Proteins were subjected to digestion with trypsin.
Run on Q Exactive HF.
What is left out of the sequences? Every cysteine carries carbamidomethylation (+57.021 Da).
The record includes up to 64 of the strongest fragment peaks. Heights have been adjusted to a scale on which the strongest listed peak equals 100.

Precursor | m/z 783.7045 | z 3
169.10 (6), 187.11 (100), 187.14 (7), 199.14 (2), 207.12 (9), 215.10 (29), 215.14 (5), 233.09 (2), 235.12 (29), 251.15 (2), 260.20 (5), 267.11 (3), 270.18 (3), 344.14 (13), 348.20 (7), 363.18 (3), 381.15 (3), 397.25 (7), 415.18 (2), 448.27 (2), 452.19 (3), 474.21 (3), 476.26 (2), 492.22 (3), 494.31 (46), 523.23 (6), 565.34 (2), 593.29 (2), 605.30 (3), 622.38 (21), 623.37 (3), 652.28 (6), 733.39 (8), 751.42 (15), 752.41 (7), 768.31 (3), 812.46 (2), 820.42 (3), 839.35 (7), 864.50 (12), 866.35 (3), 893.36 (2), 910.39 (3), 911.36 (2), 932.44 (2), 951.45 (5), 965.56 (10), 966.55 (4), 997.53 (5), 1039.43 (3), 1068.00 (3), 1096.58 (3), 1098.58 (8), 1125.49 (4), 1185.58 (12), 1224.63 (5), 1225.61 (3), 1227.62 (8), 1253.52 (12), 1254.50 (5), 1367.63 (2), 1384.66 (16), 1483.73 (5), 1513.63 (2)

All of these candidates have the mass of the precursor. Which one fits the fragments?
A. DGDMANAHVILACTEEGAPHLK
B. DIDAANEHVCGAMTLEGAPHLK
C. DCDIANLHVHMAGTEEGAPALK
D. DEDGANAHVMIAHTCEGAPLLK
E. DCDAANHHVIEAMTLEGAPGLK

The answer is B, DIDAANEHVCGAMTLEGAPHLK. Matched ions (b and y): 7 for A, 16 for B, 1 for C, 2 for D and 1 for E.

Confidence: 0.99
Peak assignments:
494.31	y4
622.38	y6
1384.66	y13
751.42	y7
344.14	b3
1253.52	b12
864.50	y8
733.39	y7-H2O
397.25	y3
348.20	internal PHL
1483.73	y14
260.20	y2
1224.63	y12
363.18	internal GAPH
381.15	internal NEH
1096.58	y10
866.35	b8
474.21	b9-H2O 2+
452.19	internal ANEH
932.44	y17 2+
1367.63	y13-NH3
565.34	y5
415.18	b4